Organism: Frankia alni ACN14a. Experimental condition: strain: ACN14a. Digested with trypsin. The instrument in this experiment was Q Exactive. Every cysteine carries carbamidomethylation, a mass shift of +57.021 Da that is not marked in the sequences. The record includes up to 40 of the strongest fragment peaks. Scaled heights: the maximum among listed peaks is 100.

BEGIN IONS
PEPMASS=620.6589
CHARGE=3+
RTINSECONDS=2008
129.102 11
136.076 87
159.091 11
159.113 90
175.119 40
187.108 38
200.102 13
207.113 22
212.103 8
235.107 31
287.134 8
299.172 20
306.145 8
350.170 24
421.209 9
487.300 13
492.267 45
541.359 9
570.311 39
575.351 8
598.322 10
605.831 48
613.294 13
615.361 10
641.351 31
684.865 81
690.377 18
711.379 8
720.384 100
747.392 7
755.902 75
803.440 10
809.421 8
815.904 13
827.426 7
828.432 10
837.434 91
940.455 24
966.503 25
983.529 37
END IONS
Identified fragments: 175.119 y1, 541.359 y4, 983.529 y8, 492.267 y8++, 570.311 y10++, 605.831 y11++, 641.351 y12++, 684.865 y13++, 720.384 y14++, 755.902 y15++, 837.434 y16++, 187.108 b2, 350.170 b3, 421.209 b4, 966.503 y8-NH3, 711.379 y14-H2O++, 747.392 y15-NH3++, 828.432 y16-H2O++, 159.113 a2, 200.102 internal-AAG, 207.113 internal-YA-CO, 235.107 internal-YA, 287.134 internal-SAAG, 299.172 internal-AAGV, 306.145 internal-YAA, 136.076 immonium Y
Peptide: SVYAASAAGVPSEELPRR - almost certain
Modified residues: none
Chemical formula: C80H130N24O27
Calculated monoisotopic mass: 1858.9537 Da
Mass error: +0.6 ppm
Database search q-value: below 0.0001
Stretches of unproven order: S1-V2, G9-V10, P11-E14, L15-R17